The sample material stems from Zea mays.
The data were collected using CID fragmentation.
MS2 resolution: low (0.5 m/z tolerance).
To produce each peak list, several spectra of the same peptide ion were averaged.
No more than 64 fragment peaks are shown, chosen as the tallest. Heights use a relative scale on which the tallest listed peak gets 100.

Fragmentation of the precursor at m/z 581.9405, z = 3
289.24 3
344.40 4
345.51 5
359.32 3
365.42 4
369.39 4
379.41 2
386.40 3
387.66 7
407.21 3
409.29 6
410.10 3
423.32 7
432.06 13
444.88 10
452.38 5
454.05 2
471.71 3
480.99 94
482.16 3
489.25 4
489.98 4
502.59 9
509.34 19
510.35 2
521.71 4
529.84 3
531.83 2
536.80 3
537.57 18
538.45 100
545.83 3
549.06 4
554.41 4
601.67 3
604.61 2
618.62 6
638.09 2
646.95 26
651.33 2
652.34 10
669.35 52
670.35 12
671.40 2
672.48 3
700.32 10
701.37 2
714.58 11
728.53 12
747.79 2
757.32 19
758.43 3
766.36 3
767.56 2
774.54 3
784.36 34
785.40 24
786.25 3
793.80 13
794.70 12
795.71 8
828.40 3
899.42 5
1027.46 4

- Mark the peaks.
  [(289.24, "y3+"), (386.40, "b1+"), (452.38, "y4+"), (480.99, "b7++"), (509.34, "y5+"), (510.35, "y5+ isotope"), (538.45, "b8++"), (554.41, "b3+"), (646.95, "b10++"), (651.33, "y6-H2O+"), (652.34, "y6-NH3+"), (669.35, "y6+"), (670.35, "y6+ isotope"), (700.32, "b4-NH3+"), (701.37, "b4-NH3+ isotope"), (728.53, "b11++"), (757.32, "b12++ or b5-NH3+"), (774.54, "b5+"), (784.36, "y7+"), (899.42, "y8+"), (1027.46, "y10+")]

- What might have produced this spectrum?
  1. [TMT6plex]-RPAYGADDC[Carbamidomethyl]GYGGR: secure

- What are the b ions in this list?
  b1, b3, b5, b7, b8, b10 and b11.